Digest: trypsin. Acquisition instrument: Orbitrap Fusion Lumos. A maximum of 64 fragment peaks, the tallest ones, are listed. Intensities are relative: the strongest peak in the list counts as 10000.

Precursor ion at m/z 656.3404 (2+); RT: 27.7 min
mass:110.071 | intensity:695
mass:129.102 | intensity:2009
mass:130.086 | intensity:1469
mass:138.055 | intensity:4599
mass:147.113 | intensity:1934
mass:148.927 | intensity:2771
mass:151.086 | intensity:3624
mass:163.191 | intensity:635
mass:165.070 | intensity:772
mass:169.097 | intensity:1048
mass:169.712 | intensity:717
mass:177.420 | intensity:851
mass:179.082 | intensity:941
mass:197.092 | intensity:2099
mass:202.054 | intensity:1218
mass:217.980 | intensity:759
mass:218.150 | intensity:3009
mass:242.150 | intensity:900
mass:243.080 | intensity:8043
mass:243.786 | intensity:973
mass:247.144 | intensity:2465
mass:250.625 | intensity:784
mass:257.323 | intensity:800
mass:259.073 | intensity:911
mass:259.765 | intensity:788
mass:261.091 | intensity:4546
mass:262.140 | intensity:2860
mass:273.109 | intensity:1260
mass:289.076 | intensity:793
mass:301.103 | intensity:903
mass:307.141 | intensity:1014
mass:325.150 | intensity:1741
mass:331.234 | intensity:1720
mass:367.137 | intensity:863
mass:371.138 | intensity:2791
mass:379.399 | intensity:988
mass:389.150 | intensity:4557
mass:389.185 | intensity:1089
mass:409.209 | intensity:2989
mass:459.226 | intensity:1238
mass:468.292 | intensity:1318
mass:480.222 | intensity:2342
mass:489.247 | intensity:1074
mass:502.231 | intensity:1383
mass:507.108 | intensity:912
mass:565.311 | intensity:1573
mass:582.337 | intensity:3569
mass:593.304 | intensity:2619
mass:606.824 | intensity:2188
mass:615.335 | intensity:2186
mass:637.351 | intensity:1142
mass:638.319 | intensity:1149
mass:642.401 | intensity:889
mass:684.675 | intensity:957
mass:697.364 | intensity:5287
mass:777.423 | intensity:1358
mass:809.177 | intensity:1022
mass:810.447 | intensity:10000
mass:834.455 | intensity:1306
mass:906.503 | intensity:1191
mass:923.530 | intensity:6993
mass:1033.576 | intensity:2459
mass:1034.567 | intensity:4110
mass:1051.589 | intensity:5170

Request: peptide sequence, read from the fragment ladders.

With m/z 656.3404 and charge 2+, the precursor has a neutral mass of 1310.666 Da.

Start at 19.018 (water plus a proton) and follow the y series from the C-terminus:
y1 147.113: +128.095 = K
y2 218.150: +71.037 = A
y3 331.234: +113.084 = L/I
y4 468.292: +137.058 = H
y5 582.337: +114.045 = N
y6 697.364: +115.027 = D
y7 810.447: +113.083 = L/I
y8 923.530: +113.083 = L/I
y9 1051.589: +128.059 = Q
The last y ion falls 260.08 short of MH+, which corresponds to a gap that fits E + M (order open)

Reading from the N-terminal end, the b series starts at a proton (1.007):
b2 261.091: +260.084 = a gap that fits E + M (order open)
b3 389.150: +128.059 = Q
b4 502.231: +113.081 = L/I

These steps get as far as <gap 260.084>QLLDNHLAK, leaving the gaps open. Leu and Ile weigh the same, so both are written L.

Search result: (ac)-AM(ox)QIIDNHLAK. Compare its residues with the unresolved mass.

260.084 Da is (ac)-AM(ox), whose residues add up to 260.083.
Calculated mass 1310.665 Da; observed 1310.666 Da.

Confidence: 85%
Fragment ions: 810.45 [y7], 243.08 [b2-H2O], 923.53 [y8], 697.36 [y6], 1051.59 [y9], 389.15 [b3], 261.09 [b2], 1034.57 [y9-NH3], 582.34 [y5], 218.15 [y2], 371.14 [b3-H2O], 1033.58 [y9-H2O], 480.22 [internal-IDNH], 197.09 [b2-CH4SO], 129.10 [y1-H2O], 147.11 [y1], 325.15 [b3-CH4SO], 331.23 [y3], 565.31 [y5-NH3], 130.09 [y1-NH3], 502.23 [b4], 468.29 [y4], 906.50 [y8-NH3], 389.19 [internal-M(ox)QI], 242.15 [internal-QI], 367.14 [internal-DNH], 110.07 [imm(H)]